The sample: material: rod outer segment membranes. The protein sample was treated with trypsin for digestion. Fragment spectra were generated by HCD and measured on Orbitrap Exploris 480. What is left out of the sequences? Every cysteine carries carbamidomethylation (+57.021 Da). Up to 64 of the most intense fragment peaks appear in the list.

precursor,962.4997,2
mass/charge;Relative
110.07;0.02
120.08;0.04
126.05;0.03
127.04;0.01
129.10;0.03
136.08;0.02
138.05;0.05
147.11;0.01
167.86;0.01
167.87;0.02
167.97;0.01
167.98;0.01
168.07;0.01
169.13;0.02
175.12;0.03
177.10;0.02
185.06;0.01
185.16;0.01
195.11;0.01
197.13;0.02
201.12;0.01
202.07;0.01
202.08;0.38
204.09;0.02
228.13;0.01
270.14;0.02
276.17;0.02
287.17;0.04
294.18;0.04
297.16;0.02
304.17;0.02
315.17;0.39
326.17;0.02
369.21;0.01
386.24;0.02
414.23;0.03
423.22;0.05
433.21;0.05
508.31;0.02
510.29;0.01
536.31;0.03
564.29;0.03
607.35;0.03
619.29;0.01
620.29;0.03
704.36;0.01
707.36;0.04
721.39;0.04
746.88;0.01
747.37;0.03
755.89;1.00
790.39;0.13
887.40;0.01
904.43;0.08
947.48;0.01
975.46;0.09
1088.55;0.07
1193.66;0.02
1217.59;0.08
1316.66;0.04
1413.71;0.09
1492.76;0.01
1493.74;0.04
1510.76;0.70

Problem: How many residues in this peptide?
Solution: The peptide is 17 residues long.

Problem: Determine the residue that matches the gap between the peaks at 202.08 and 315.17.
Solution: Here the gap is 113.09, a match for leucine or isoleucine (L/I) with its residue mass of 113.08.

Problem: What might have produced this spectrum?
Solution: SNLVPPVELANPENQFR
Conf.: 0.99

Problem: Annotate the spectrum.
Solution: 120.08 (imm(F)); 169.13 (internal VP-CO); 175.12 (y1); 185.06 (b2-NH3); 195.11 (internal PP); 197.13 (internal VP); 202.08 (b2); 228.13 (internal NL); 287.17 (a3); 294.18 (internal VPP); 297.16 (b3-H2O); 315.17 (b3); 326.17 (internal PVE); 386.24 (a4); 414.23 (b4); 423.22 (internal PPVE); 510.29 (internal PVELA); 536.31 (internal PPVEL); 564.29 (y4); 607.35 (internal PPVELA); 707.36 (y12++); 746.88 (y13-H2O++); 747.37 (y13-NH3++); 755.89 (y13++); 790.39 (y6); 887.40 (y7-NH3); 904.43 (y7); 975.46 (y8); 1088.55 (y9); 1217.59 (y10); 1316.66 (y11); 1413.71 (y12); 1492.76 (y13-H2O); 1493.74 (y13-NH3); 1510.76 (y13)

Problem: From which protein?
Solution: Guanine nucleotide-binding protein G(s) subunit alpha isoforms short (GNAS, P04896), residues 111 to 127.

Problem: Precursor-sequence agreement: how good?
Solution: The computed m/z is 962.4998; the error is therefore -0.1 ppm.

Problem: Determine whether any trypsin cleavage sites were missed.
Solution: No.

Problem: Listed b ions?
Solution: b2, b3 and b4.